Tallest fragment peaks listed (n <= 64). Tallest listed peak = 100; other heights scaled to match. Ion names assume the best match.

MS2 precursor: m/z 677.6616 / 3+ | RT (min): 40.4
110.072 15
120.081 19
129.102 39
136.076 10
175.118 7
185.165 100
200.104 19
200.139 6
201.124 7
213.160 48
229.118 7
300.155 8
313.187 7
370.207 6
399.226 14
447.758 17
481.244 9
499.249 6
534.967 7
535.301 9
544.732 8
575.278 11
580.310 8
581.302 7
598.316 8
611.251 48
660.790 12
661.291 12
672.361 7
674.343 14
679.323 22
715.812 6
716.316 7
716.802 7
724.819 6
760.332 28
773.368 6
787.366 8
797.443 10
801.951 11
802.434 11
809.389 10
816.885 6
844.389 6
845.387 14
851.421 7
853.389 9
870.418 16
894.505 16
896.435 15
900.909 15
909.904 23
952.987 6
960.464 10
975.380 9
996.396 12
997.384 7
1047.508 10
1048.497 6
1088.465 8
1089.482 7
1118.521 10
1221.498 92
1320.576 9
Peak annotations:
996.40 y8
1221.50 y10 +PQ
611.25 y10++
1320.58 y11 +V
660.79 y11++
724.82 y12++ +Q
760.33 y13++ +A
816.89 y14++ +L
845.39 y15++ +G
909.90 y16++ +E
213.16 b2 +LV
399.23 b4 +EG
229.12 y2-H2O
715.81 y12-H2O++
716.32 y12-NH3++
900.91 y16-H2O++
185.17 a2
200.10 int. AQ
300.16 int. EGL
313.19 int. LAQ
370.21 int. GLAQ
110.07 imm. H
661.29 y11++ 13C
Sequences that fit: {"LVEGLAQVPQGHC(cam)EEHLD": "fairly high"}
Mass error: +5.0 ppm
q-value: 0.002
Protein match: Tripartite motif-containing protein 72 (Trim72, Q1XH17)
Residues: 74-91
Taxon: Mus musculus
Neutral mass: 2029.963 Da
Cleavage: one end was not made by the enzyme
Order not fixed by the main ion series: L1-V2, P9-Q10, G11-D18

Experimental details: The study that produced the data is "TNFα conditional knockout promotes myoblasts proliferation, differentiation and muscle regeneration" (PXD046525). Source organism: Mus musculus. Enzymatic digestion was performed using trypsin. Mass spectrometer Orbitrap Exploris 480, fragmentation HCD.